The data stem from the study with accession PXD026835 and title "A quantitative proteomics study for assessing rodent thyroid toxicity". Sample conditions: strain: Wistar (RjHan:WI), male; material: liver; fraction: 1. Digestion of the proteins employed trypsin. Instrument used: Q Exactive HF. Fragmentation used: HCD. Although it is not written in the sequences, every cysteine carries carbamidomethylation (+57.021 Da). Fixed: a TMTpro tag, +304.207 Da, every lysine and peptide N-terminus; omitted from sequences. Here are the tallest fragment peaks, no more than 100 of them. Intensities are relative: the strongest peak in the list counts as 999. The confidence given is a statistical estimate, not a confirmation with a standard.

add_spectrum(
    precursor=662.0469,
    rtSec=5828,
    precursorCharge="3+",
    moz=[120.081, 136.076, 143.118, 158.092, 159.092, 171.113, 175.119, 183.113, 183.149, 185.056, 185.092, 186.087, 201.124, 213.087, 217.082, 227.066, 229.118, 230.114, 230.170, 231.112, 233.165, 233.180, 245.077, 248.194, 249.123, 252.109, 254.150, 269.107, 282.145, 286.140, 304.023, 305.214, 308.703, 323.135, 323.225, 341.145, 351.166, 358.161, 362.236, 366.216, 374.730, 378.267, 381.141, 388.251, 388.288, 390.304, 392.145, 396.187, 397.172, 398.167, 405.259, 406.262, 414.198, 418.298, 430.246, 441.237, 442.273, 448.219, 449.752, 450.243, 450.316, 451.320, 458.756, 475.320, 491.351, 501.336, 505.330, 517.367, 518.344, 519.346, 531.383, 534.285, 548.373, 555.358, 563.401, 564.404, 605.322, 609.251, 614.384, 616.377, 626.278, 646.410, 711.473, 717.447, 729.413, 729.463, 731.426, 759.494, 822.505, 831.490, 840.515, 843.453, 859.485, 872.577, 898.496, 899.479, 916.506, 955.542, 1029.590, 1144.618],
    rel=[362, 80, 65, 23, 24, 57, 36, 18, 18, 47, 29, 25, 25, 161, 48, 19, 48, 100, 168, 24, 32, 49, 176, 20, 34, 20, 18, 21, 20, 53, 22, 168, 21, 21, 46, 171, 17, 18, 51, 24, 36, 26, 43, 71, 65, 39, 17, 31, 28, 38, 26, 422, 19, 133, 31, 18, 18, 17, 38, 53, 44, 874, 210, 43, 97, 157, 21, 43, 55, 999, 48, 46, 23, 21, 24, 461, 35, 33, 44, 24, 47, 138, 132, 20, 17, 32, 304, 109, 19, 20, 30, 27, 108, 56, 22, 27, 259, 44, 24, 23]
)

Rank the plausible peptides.
TLPDQGLDEFLK
Estimated confidence: 99%
Lower-ranked matches: n/a

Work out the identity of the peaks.
120.081 is imm F; 143.118 is internal GL-CO; 158.092 is internal QG-CO; 171.113 is internal GL; 185.092 is internal PD-CO; 186.087 is internal QG; 201.124 is internal LD-CO; 213.087 is internal PD; 217.082 is internal DE-CO; 227.066 is internal DE-H2O; 229.118 is internal LD; 245.077 is internal DE; 286.140 is internal GLD; 305.214 is intact tag; 341.145 is internal PDQ; 358.161 is internal LDE; 378.267 is a1; 392.145 is internal DEF; 398.167 is internal PDQG; 406.262 is b1; 414.198 is internal DQGL; 451.320 is y1; 491.351 is a2; 501.336 is b2-H2O; 519.346 is b2; 564.404 is y2; 626.278 is internal PDQGLD; 711.473 is y3; 731.426 is b4; 822.505 is y4-H2O; 831.490 is a5; 840.515 is y4; 859.485 is b5; 898.496 is b6-H2O; 899.479 is b6-NH3; 916.506 is b6; 955.542 is y5; 1029.590 is b7; 1144.618 is b8

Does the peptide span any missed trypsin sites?
Zero.

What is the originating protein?
Cytochrome P450 4F1 (Cyp4f1, P33274), residues 277 to 288.

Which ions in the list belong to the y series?
y1, y2, y3, y4 and y5.

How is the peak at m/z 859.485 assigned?
m/z: 859.485 | Ion: b5 | Description: the first 5 residues (TLPDQ), charge 1+